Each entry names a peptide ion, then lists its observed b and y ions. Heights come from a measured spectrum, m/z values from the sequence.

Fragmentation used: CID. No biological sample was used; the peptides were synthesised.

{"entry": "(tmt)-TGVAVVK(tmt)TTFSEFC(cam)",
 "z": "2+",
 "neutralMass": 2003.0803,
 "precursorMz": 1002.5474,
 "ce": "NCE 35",
 "mz": [326.117, 331.218, 388.239, 487.308, 557.373, 558.345, 607.897, 657.413, 658.421, 674.344, 689.260, 723.879, 731.955, 756.482, 759.397, 775.471, 790.308, 808.931, 837.442, 839.993, 891.355, 913.527, 1113.740, 1214.787, 1248.613, 1315.835, 1347.682, 1446.750, 1462.903, 1517.787, 1549.935, 1616.856, 1673.877, 1678.978],
 "i": [2, 4, 6, 15, 9, 21, 8, 20, 24, 1, 2, 3, 24, 18, 3, 24, 2, 5, 3, 100, 5, 84, 9, 4, 17, 3, 15, 7, 2, 9, 1, 1, 4, 2],
 "ion": ["y2", "b1", "b2", "b3", "b7^2", "b4", "b8^2", "b5", "b9^2", "y9^2", "y5", "y10^2", "b10^2", "b6", "y11^2", "b11^2", "y6", "y12^2", "y13^2", "b12^2", "y7", "b13^2", "b7", "b8", "y8", "b9", "y9", "y10", "b10", "y11", "b11", "y12", "y13", "b12"]}

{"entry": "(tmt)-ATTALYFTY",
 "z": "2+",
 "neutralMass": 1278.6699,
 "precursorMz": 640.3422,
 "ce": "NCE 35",
 "mz": [283.129, 430.197, 503.303, 574.340, 593.261, 687.424, 706.345, 850.487, 997.556, 1098.603],
 "i": [53, 47, 5, 16, 26, 42, 5, 100, 95, 11],
 "ion": ["y2", "y3", "b3", "b4", "y4", "b5", "y5", "b6", "b7", "b8"]}

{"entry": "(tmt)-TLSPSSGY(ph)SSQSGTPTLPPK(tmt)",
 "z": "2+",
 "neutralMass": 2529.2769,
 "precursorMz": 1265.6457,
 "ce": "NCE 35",
 "mz": [376.276, 444.302, 473.328, 531.334, 570.381, 628.387, 683.465, 715.419, 784.513, 802.451, 859.472, 864.924, 881.566, 908.440, 951.956, 982.613, 1000.482, 1039.635, 1100.540, 1102.502, 1126.667, 1189.534, 1341.758, 1404.625, 1428.790, 1491.657, 1548.678, 1649.726, 1728.841, 1746.778, 1815.873, 1847.826, 1902.905, 1960.910, 1999.958],
 "i": [19, 3, 7, 8, 100, 2, 9, 3, 2, 4, 2, 1, 36, 1, 1, 3, 2, 4, 2, 4, 6, 3, 2, 4, 2, 2, 2, 6, 3, 1, 1, 1, 2, 26, 5],
 "ion": ["y1", "b2", "y2", "b3", "y3", "b4", "y4", "b5", "y5", "b6", "b7", "y14^2", "y6", "y15^2", "y16^2", "y7", "y17^2", "y8", "y19^2", "b8", "y9", "b9", "y11", "b11", "y12", "b12", "b13", "b14", "y14", "b15", "y15", "b16", "y16", "b17", "y17"]}

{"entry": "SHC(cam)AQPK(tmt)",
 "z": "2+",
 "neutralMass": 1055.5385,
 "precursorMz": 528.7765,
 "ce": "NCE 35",
 "mz": [225.098, 376.276, 385.129, 416.731, 456.166, 473.328, 485.261, 584.225, 601.387, 672.424, 681.277, 832.455],
 "i": [23, 4, 17, 3, 12, 100, 6, 60, 11, 23, 2, 38],
 "ion": ["b2", "y1", "b3", "y5^2", "b4", "y2", "y6^2", "b5", "y3", "y4", "b6", "y5"]}

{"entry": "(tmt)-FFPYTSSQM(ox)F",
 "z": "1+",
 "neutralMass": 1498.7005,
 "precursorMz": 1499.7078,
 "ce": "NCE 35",
 "mz": [524.307, 615.244, 621.360, 716.292, 784.423, 879.355, 885.471, 972.503, 976.408, 1059.535, 1123.476, 1187.593, 1334.629],
 "i": [35, 1, 5, 3, 39, 2, 49, 41, 55, 72, 49, 100, 72],
 "ion": ["b2", "y5", "b3", "y6", "b4", "y7", "b5", "b6", "y8", "b7", "y9", "b8", "b9"]}

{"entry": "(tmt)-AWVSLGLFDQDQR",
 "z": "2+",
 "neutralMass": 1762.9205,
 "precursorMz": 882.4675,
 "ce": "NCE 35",
 "mz": [301.207, 303.178, 418.204, 487.287, 489.736, 546.263, 586.355, 639.328, 661.290, 673.387, 732.367, 786.471, 808.358, 843.493, 921.442, 956.577, 978.464, 1091.548, 1103.645, 1178.580, 1218.672, 1277.648, 1346.731, 1461.758, 1463.728, 1589.816],
 "i": [22, 82, 2, 52, 3, 69, 49, 2, 11, 38, 2, 29, 18, 40, 10, 35, 49, 20, 21, 69, 94, 33, 8, 100, 30, 6],
 "ion": ["b1", "y2", "y3", "b2", "y8^2", "y4", "b3", "y11^2", "y5", "b4", "y12^2", "b5", "y6", "b6", "y7", "b7", "y8", "y9", "b8", "y10", "b9", "y11", "b10", "b11", "y12", "b12"]}

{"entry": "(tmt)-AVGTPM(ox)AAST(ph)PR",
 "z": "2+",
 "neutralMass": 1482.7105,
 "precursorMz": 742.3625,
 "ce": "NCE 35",
 "mz": [272.172, 301.207, 400.276, 453.186, 457.297, 514.218, 540.218, 542.728, 558.345, 611.255, 655.398, 682.292, 802.433, 829.327, 873.470, 926.380, 944.507, 1027.428, 1031.539, 1084.449, 1183.518, 1212.553, 1309.606],
 "i": [100, 8, 10, 1, 4, 4, 8, 2, 19, 4, 3, 4, 4, 5, 5, 9, 8, 1, 6, 8, 4, 3, 1],
 "ion": ["y2", "b1", "b2", "y3", "b3", "y9^2", "y4", "y10^2", "b4", "y5", "b5", "y6", "b6", "y7", "b7", "y8", "b8", "y9", "b9", "y10", "y11", "b10", "b11"]}

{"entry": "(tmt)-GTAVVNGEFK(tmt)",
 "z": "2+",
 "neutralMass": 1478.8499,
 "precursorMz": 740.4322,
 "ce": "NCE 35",
 "mz": [287.192, 376.276, 388.239, 459.276, 523.344, 558.345, 652.387, 657.413, 709.408, 771.456, 823.451, 828.478, 922.520, 957.520, 1021.588, 1092.625, 1104.589, 1193.673],
 "i": [7, 31, 22, 61, 79, 93, 13, 67, 59, 38, 89, 14, 100, 66, 36, 28, 25, 12],
 "ion": ["b1", "y1", "b2", "b3", "y2", "b4", "y3", "b5", "y4", "b6", "y5", "b7", "y6", "b8", "y7", "y8", "b9", "y9"]}

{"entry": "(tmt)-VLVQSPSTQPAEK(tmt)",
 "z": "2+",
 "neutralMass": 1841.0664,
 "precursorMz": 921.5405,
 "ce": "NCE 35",
 "mz": [329.239, 376.276, 442.323, 505.318, 541.391, 543.803, 576.355, 669.450, 673.408, 756.482, 757.425, 801.467, 853.534, 902.514, 940.567, 989.547, 1041.614, 1086.599, 1169.673, 1173.631, 1266.725, 1301.690, 1337.763, 1400.758, 1466.805, 1513.842],
 "i": [27, 20, 44, 10, 52, 3, 3, 70, 100, 77, 16, 8, 1, 7, 5, 9, 8, 100, 42, 59, 2, 31, 6, 26, 16, 25],
 "ion": ["b1", "y1", "b2", "y2", "b3", "y8^2", "y3", "b4", "y4", "b5", "y12^2", "y5", "b6", "y6", "b7", "y7", "b8", "y8", "b9", "y9", "b10", "y10", "b11", "y11", "b12", "y12"]}

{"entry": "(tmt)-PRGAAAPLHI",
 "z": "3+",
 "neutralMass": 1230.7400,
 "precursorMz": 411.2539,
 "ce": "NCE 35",
 "mz": [269.161, 270.676, 346.708, 377.232, 425.758, 482.301, 483.324, 540.346, 550.830, 753.457],
 "i": [7, 1, 1, 5, 10, 100, 45, 2, 13, 1],
 "ion": ["y2", "b3^2", "y7^2", "b6^2", "b7^2", "b8^2", "b2", "b3", "b9^2", "b6"]}